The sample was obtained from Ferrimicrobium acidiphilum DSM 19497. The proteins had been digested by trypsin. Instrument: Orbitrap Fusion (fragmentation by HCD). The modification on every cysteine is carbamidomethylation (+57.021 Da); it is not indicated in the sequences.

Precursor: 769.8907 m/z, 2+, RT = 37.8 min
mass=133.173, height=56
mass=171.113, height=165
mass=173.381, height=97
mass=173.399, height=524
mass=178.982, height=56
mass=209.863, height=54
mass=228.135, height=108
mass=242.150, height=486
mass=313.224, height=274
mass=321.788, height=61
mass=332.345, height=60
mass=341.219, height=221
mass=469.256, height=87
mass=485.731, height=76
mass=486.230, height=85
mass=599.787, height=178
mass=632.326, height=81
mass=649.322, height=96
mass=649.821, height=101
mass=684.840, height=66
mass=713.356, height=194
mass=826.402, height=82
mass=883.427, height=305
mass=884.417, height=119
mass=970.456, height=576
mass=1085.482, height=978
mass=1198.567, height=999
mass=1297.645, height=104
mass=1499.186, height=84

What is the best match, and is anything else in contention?
#1 IGAVLDSGGHYFFR, 0.99

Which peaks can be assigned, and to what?
b2 = 171.113, int. GAV = 228.135, b3 = 242.150, a4 = 313.224, b4 = 341.219, y3 = 469.256, y8^2 = 485.731, y8^2 M+1 = 486.230, y10^2 = 599.787, y4 = 632.326, y11^2 = 649.322, y11^2 M+1 = 649.821, y12^2 = 684.840, y13^2 = 713.356, y6 = 826.402, y7 = 883.427, y8 = 970.456, y9 = 1085.482, y10 = 1198.567, y11 = 1297.645

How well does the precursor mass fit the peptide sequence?
Using the theoretical m/z of 769.8912, one obtains an error of -0.6 ppm.

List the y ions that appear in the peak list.
y3, y4, y6, y7, y8, y9, y10, y11, y12 and y13.

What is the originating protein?
1,2-epoxyphenylacetyl-CoA isomerase (paaG1, A0A0D8FU83), residues 146 to 159.

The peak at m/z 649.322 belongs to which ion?
That peak, m/z 649.322, is y11^2: the last 11 residues (VLDSGGHYFFR), charge 2+.